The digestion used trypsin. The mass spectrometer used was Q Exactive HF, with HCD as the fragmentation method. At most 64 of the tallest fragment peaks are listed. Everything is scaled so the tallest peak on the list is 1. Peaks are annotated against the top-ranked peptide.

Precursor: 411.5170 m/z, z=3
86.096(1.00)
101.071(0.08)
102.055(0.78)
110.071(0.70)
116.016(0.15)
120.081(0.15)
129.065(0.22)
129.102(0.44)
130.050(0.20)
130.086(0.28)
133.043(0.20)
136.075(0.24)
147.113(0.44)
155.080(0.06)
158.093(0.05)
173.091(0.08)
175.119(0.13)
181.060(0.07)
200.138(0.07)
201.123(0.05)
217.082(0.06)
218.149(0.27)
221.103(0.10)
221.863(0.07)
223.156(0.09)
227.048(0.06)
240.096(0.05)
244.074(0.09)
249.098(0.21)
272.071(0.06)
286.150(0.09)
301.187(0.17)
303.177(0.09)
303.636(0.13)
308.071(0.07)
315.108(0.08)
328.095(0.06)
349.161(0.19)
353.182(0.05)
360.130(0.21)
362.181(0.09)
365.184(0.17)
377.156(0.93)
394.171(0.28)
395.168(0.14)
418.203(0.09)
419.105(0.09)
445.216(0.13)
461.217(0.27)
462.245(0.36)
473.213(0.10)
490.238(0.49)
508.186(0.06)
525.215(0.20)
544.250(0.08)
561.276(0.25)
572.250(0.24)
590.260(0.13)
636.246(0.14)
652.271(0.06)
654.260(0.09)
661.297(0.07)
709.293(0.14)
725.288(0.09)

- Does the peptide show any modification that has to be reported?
  Yes, the peptide has carbamidomethylation on C7 and oxidation on M8.

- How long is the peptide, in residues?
  Peptide length = 10 residues.

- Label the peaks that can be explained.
  86.096 immonium L/I
101.071 immonium Q
102.055 a(1)
110.071 immonium H
129.102 y(1)-H2O
130.086 y(1)-NH3
133.043 immonium C(cam)
147.113 y(1)
200.138 y(2)-H2O
201.123 y(2)-NH3
218.149 y(2)
240.096 b(2)-H2O
301.187 y(3)-CH4SO
308.071 int C[Carbamidomethyl]M[Oxidation]
365.184 y(3)
377.156 b(3)-H2O
395.168 b(3)
461.217 y(4)-CH4SO
490.238 b(4)-H2O
508.186 y(4)-NH3
525.215 y(4)
561.276 b(5)-H2O
590.260 y(5)-CH4SO
636.246 y(5)-H2O
654.260 y(5)
661.297 y(6)-CH4SO
725.288 y(6)

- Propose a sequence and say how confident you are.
  EQHIAEC[Carbamidomethyl]M[Oxidation]AK (0.99)

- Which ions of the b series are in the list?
  b3.

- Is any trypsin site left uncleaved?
  No, none.

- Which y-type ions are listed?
  y1, y2, y3, y4, y5 and y6.